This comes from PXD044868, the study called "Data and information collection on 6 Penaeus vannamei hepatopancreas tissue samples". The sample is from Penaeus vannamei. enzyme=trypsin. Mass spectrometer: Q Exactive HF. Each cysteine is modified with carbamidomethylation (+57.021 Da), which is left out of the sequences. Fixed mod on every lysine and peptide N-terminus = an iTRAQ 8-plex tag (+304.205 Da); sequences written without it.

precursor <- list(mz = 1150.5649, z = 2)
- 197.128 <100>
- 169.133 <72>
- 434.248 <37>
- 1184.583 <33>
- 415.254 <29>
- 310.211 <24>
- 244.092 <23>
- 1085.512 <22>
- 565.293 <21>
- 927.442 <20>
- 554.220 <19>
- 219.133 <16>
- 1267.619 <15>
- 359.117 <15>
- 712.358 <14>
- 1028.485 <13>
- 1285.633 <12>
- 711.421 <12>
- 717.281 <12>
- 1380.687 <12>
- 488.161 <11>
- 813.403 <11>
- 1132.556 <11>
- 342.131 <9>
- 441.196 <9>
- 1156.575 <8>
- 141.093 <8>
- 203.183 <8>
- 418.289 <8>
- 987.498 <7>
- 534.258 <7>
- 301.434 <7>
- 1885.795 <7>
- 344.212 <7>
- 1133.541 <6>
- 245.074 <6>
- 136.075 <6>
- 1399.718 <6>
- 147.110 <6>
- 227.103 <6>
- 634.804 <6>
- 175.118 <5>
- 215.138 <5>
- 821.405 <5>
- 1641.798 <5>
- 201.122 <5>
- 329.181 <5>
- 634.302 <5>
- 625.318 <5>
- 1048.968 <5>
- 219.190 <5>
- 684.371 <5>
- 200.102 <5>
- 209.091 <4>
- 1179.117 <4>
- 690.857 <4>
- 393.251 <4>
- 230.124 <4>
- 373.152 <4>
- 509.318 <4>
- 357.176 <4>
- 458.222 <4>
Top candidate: EMFTNTGVTINEDEPVIS 99%
Modified residues: only the fixed ones
Formula: C92[13C]7H158N23[15N]O36S
Theoretical neutral mass: 2299.1196 Da
Precursor error: -1.9 ppm
Explained intensity: 44%
Cleavages seen: 12 of 17
Matched peaks:
434.248,b(1)+
1184.583,b(8)+
415.254,y(4)+
310.211,int. PVI
1085.512,b(7)+
565.293,b(2)+
927.442,b(5)+
219.133,y(2)+
1267.619,b(9)-H2O+
359.117,int. NED
712.358,b(3)+
1028.485,b(6)+
1285.633,b(9)+
1380.687,b(10)-H2O+
488.161,int. NEDE
813.403,b(4)+
441.196,int. DEPV
1641.798,b(12)+
201.122,y(2)-H2O+
329.181,int. TIN
684.371,a(3)+
357.176,int. INE
458.222,int. TINE